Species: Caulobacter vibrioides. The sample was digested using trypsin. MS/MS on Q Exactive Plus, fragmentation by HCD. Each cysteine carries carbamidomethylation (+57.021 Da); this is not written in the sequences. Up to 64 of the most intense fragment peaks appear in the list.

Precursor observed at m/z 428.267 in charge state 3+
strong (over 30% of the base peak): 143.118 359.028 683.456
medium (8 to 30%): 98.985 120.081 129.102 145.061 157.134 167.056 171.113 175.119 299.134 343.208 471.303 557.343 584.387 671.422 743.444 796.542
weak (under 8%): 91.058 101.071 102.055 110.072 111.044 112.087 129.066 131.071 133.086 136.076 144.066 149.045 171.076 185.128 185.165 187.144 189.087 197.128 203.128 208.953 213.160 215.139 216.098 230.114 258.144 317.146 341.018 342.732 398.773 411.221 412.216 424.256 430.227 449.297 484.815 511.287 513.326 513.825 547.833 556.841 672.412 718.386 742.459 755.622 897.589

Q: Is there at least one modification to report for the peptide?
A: No modifications to list.

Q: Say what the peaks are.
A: 175.12 y1; 343.21 y3; 471.30 y4; 584.39 y5; 683.46 y6; 796.54 y7; 398.77 y7 2+; 897.59 y8; 449.30 y8 2+; 484.82 y9 2+; 513.33 y10 2+; 556.84 y11 2+; 171.11 b2; 258.14 b3; 547.83 y11-H2O 2+; 143.12 a2; 101.07 internal GA-CO; 129.07 internal GA; 145.06 internal SG; 185.17 internal IV-CO; 187.14 internal TI-CO; 197.13 internal TI-H2O; 213.16 internal IV; 215.14 internal TI; 216.10 internal SGA; 230.11 internal GAT; 317.15 internal SGAT; 112.09 imm(R-NH3); 513.83 y10 2+ iso1; 557.34 y11 2+ iso1

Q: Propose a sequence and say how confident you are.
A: GLSGATIVIKPAR
Certainty: 99%

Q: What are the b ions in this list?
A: b2 and b3.

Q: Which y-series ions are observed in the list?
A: y1, y3, y4, y5, y6, y7, y8, y9, y10 and y11.

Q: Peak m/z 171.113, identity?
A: Ion: b2. m/z: 171.113. Corresponds to the first 2 residues (GL), charge 1+.

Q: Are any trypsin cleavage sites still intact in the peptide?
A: Count: 0.